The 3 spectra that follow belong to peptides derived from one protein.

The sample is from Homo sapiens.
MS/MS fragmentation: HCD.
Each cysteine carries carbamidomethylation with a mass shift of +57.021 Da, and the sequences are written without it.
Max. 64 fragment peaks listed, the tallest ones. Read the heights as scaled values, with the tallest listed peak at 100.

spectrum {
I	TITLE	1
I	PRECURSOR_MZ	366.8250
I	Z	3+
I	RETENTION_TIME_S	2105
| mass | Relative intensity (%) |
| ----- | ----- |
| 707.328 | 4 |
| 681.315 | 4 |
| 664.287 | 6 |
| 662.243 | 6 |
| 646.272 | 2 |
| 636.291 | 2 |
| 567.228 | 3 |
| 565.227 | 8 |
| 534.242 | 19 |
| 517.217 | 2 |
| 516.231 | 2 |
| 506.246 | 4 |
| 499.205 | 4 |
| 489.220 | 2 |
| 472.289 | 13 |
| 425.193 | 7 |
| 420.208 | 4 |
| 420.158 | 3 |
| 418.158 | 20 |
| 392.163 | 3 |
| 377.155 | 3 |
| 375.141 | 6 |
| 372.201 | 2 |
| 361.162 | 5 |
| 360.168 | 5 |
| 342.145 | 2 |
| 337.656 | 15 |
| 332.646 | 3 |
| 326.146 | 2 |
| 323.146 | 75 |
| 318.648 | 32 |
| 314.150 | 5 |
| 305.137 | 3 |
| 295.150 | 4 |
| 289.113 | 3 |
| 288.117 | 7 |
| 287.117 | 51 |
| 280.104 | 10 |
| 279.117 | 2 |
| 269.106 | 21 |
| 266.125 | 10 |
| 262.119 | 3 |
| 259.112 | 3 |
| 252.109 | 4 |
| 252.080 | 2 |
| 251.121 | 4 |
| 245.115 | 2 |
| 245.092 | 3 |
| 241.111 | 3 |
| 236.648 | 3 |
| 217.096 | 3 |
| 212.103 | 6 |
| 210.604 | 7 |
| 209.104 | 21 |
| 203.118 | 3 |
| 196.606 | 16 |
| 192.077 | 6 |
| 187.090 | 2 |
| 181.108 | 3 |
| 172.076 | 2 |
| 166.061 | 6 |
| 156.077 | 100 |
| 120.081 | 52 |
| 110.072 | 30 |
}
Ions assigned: 110.07 imm. H, 120.08 imm. F, 156.08 y1+, 181.11 a2+, 209.10 b2+, 210.60 b5++, 212.10 PN internal, 251.12 FM-CO internal, 252.11 HGG internal, 259.11 b6-NH3++, 262.12 NF internal, 266.13 b3+, 269.11 y2-H2O+, 279.12 FM internal, 287.12 y2+, 295.15 a4+, 305.14 b4-H2O+, 323.15 b4+, 326.15 GGPN internal, 332.65 b7-NH3++, 418.16 y3+, 506.25 a6+, 516.23 b6-H2O+, 517.22 b6-NH3+, 534.24 b6+, 565.23 y4+, 662.24 y5-NH3+, 664.29 b7-NH3+, 681.32 b7+
Plausible peptides:
* AHGGPNFMMH - 0.99

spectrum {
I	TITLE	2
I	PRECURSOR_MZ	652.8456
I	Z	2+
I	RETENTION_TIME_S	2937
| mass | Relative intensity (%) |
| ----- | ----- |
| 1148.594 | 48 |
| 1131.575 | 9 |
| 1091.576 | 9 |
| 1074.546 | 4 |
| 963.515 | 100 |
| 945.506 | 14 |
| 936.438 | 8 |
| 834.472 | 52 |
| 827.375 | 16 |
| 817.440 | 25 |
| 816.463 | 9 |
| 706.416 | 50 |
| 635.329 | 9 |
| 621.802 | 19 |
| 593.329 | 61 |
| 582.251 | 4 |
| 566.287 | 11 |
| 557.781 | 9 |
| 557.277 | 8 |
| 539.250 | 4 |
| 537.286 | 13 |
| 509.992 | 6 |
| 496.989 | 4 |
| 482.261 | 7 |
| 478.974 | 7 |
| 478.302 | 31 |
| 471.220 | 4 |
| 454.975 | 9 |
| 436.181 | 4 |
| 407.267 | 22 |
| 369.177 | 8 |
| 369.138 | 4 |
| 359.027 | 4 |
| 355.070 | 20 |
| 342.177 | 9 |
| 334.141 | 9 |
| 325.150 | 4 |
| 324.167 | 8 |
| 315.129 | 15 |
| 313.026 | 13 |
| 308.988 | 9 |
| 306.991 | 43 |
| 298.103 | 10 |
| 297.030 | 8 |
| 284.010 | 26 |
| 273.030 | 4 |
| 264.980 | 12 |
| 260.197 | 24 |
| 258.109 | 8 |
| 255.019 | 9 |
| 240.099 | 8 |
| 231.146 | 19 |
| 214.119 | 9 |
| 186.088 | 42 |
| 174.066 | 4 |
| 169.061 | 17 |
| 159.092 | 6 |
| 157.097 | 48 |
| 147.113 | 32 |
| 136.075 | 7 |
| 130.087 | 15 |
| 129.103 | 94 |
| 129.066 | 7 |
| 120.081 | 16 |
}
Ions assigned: 120.08 imm. F, 129.10 a2+, 130.09 y1-NH3+, 147.11 y1+, 157.10 b2+, 186.09 GQ internal, 214.12 b3+, 240.10 QE-H2O internal, 258.11 QE internal, 260.20 y2+, 315.13 GQE internal, 324.17 b4-H2O+, 325.15 b4-NH3+, 334.14 DAF internal, 342.18 b4+, 407.27 y3+, 471.22 b5+, 478.30 y4+, 482.26 y8++, 537.29 y9-H2O++, 566.29 y10-NH3++, 582.25 b6-NH3+, 593.33 y5+, 706.42 y6+, 816.46 y7-H2O+, 817.44 y7-NH3+, 834.47 y7+, 945.51 y8-H2O+, 963.52 y8+, 1074.55 y9-NH3+, 1091.58 y9+, 1131.58 y10-NH3+, 1148.59 y10+
Plausible peptides:
* GVGQEQIDAFLK - 0.99

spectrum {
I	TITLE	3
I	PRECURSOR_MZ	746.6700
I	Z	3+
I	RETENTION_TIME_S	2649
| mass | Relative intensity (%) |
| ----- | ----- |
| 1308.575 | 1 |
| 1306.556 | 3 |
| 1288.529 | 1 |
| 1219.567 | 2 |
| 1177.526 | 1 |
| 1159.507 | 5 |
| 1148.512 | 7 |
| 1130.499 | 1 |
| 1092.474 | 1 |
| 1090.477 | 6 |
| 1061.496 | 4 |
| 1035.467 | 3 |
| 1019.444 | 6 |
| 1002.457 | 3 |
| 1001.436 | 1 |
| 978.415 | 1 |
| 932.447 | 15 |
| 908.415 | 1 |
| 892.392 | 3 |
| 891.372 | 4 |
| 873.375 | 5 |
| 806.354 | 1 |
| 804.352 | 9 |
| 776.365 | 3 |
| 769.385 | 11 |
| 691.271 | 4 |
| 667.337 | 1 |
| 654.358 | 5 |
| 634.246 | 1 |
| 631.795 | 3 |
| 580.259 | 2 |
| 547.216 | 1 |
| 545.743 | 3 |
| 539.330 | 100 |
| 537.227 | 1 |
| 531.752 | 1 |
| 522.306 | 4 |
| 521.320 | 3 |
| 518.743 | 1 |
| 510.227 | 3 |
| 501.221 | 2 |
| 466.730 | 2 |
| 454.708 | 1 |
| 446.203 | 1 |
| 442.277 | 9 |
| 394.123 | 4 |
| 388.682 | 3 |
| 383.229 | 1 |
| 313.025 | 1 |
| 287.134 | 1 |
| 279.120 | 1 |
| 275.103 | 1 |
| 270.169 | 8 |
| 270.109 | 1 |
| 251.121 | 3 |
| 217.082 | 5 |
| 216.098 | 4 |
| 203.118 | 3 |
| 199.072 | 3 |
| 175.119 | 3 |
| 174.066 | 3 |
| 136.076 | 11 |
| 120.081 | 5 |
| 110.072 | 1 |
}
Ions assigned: 110.07 imm. H, 120.08 imm. F, 136.08 imm. Y, 175.12 y1+, 199.07 SE-H2O internal, 216.10 SQ internal, 217.08 SE internal, 251.12 a2+, 270.17 y5++, 279.12 b2+, 287.13 SQA internal, 394.12 YDD internal, 442.28 y4+, 466.73 y8++, 501.22 b9-H2O++, 510.23 b9++, 522.31 y5-NH3+, 537.23 b10-NH3++, 539.33 y5+, 545.74 b10++, 547.22 b4+, 580.26 b11-H2O++, 634.25 b5+, 654.36 y6+, 691.27 b6+, 769.39 y7+, 776.37 a7+, 804.35 b7+, 873.38 b8-H2O+, 932.45 y8+, 1001.44 b9-H2O+, 1019.44 b9+, 1061.50 y9+, 1090.48 b10+, 1130.50 y10-H2O+, 1148.51 y10+, 1159.51 b11-H2O+, 1177.53 b11+, 1219.57 y11+, 1306.56 b12+
Plausible peptides:
* FMMHSGISQASEYDDPPGLR - 0.99

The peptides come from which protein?
CCR4-NOT transcription complex subunit 1 (CNOT1, A5YKK6).